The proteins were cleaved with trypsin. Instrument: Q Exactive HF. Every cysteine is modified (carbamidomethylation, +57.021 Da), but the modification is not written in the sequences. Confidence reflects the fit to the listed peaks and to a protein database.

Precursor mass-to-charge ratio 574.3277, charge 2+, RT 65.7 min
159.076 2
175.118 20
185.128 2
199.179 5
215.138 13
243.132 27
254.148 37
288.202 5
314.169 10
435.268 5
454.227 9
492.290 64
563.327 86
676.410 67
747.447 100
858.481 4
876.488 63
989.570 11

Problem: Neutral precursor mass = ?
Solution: 1146.641 Da [(m/z − 1.00728) × 2].

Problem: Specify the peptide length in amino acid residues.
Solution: Its length is 11 residues.

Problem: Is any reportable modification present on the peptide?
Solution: No, nothing to report.

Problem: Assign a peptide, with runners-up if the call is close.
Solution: GTLEALAGFIR (0.99)

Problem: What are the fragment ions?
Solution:
b2 159.08
y1 175.12
internal AL 185.13
internal TL 215.14
internal LE 243.13
b3-H2O 254.15
y2 288.20
internal LEA 314.17
y3 435.27
b5-H2O 454.23
y4 492.29
y5 563.33
y6 676.41
y7 747.45
y8-H2O 858.48
y8 876.49
y9 989.57